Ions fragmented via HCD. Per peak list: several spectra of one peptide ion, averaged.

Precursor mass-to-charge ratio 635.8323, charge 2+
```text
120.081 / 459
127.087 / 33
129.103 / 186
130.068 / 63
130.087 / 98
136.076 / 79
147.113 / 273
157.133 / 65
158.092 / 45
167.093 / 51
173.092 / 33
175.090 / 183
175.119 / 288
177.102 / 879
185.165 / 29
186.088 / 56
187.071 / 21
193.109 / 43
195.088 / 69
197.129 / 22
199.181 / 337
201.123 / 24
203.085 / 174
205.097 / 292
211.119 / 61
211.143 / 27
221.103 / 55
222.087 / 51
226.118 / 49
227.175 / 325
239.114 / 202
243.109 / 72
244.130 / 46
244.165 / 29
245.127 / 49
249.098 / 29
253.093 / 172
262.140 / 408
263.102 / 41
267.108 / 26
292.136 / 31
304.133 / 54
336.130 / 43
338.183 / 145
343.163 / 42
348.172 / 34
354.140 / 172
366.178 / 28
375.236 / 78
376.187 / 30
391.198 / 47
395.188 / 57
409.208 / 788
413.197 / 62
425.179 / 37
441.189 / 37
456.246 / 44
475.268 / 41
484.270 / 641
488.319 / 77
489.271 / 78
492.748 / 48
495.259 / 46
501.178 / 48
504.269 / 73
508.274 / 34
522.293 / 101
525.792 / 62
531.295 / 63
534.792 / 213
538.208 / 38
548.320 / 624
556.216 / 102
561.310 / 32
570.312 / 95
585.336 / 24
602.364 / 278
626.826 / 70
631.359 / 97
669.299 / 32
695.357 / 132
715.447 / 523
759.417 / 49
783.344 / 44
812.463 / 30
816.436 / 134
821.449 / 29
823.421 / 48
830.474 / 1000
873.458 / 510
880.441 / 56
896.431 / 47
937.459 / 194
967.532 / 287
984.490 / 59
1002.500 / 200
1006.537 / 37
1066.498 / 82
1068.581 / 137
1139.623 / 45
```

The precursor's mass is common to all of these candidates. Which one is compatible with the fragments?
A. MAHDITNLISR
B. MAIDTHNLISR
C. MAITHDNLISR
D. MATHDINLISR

Option D, MATHDINLISR. Count of matched b and y ions: 12 for A, 12 for B, 12 for C and 19 for D.

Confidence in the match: 0.99
Annotated peaks: 175.119 = y1 | 375.236 = y3 | 488.319 = y4 | 602.364 = y5 | 715.447 = y6 | 830.474 = y7 | 967.532 = y8 | 484.270 = y8++ | 1068.581 = y9 | 534.792 = y9++ | 1139.623 = y10 | 570.312 = y10++ | 203.085 = b2 | 304.133 = b3 | 441.189 = b4 | 556.216 = b5 | 669.299 = b6 | 783.344 = b7 | 896.431 = b8 | 158.092 = y1-NH3 | 245.127 = y2-NH3 | 585.336 = y5-NH3 | 812.463 = y7-H2O | 475.268 = y8-H2O++ | 525.792 = y9-H2O++ | 561.310 = y10-H2O++ | 538.208 = b5-H2O | 175.090 = a2 | 413.197 = a4 | 626.826 = precursor-H2O++ | 336.130 = int(THD-H2O) | 343.163 = int(DIN) | 354.140 = int(THD) | 366.178 = int(HDI) | 425.179 = int(ATHD) | 456.246 = int(DINL)